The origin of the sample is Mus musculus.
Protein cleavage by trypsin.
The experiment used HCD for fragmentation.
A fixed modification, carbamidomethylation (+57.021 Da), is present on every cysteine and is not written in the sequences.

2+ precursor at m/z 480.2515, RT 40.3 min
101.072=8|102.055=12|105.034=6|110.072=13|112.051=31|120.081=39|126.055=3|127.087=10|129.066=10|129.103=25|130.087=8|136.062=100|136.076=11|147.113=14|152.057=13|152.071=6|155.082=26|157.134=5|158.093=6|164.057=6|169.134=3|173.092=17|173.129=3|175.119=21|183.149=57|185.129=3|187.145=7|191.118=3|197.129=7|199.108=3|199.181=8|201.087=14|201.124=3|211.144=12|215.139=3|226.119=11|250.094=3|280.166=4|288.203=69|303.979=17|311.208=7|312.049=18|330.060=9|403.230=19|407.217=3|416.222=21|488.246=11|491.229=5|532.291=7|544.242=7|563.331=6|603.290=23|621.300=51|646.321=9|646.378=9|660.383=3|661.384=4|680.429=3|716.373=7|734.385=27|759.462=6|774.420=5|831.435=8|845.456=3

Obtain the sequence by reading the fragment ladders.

The precursor appears at m/z 480.2515 with charge 2+; its neutral mass is 958.488 Da.

y series | from C-terminus | start H2O + H+ (19.018):
y1 175.119: +156.101 = R
y2 288.203: +113.084 = L/I
y3 403.230: +115.027 = D
y 621.300: +218.070 = maybe A + M(+15.99), or M + S; order not shown
y 734.385: +113.085 = L/I
y 831.435: +97.050 = P
Final y -> MH+: 128.06 = maybe Q, or A + G; order not shown

b ions, from the N-terminus, starting at a proton (1.007):
b 129.066: +128.059 = maybe Q, or A + G; order not shown
b 226.119: +97.053 = P

These steps get as far as {128.059}PL{218.070}DLR, leaving the gaps open. L = Leu or Ile.

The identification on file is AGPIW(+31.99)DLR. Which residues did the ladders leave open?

- AG: calculated 128.059, observed 128.059
- W(+31.99): calculated 218.069, observed 218.070
The whole peptide comes to 958.487 Da, against 958.488 measured.

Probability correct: 0.90
Labelled peaks: a2 101.072, b2 129.066, y1-NH3 158.093, y1 175.119, b3 226.119, y2 288.203, y3 403.230, y6-H2O^2 407.217, y6^2 416.222, int(PIW(+31.99)D) 544.242, y4-H2O 603.290, y4 621.300, y5-H2O 716.373, y5 734.385, y6 831.435